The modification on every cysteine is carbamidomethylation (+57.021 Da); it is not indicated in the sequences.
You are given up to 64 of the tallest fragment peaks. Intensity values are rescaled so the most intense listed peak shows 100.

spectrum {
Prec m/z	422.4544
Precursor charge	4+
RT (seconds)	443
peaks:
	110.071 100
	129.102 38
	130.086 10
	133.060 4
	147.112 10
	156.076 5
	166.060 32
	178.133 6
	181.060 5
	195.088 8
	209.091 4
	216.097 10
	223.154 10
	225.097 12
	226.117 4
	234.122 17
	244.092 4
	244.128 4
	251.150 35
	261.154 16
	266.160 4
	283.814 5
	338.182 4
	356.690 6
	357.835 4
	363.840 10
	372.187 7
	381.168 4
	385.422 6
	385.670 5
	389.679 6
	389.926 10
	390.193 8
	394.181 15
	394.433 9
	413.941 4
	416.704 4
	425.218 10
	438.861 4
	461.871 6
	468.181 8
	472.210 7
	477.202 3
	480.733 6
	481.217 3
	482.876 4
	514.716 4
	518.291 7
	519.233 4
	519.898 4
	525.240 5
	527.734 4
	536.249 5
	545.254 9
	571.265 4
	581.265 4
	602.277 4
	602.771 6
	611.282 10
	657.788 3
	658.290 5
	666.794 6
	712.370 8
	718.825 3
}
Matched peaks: y(1) +K (147.112) | y(2) +N (261.154) | y(3) +E (390.193) | y(4) +K (518.291) | y(6) +GH (712.370) | y(6) 2+ (356.690) | y(7) 2+ +H (425.218) | y(7) 3+ (283.814) | y(10) 2+ +DQE (611.282) | y(12) 2+ +SQ (718.825) | y(13) 3+ +H (525.240) | y(13) 4+ (394.181) | b(2) +IH (251.150) | b(3) +S (338.182) | b(5) +QD (581.265) | y(1)-H2O (129.102) | y(1)-NH3 (130.086) | y(2)-NH3 (244.128) | y(3)-H2O (372.187) | y(7)-NH3 2+ (416.704) | y(8)-H2O 2+ (480.733) | y(9)-NH3 2+ (545.254) | y(10)-H2O 2+ (602.277) | y(10)-NH3 2+ (602.771) | y(11)-NH3 2+ (666.794) | a(2) (223.154) | internal HG (195.088) | internal SQ (216.097) | internal HS (225.097) | internal QD (244.092) | internal HK (266.160) | internal HSQD (468.181) | imm H (110.071) | y(13) 4+ isotope (394.433)
Assignment: IHSQDQEHGHKENK, almost certain
Modifications: none; Share of listed intensity explained: 68%; Bonds covered: 11 of 13; Protein match: Semenogelin-2 (SEMG2, Q02383); Position in protein: 332-345; Observed mass: 1685.788 Da; Residues whose order the peaks leave open: Q6-E7, G9-H10

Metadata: The sample is from Homo sapiens. Development of a multiplex selected reaction monitoring assay for 15 human tissue kallikreins using synthetic heavy-labeled peptides. Performance was tested on several mass spectrometers and on seminal plasma, sweat and cervico-vaginal fluid. Ion dissociation was performed by HCD.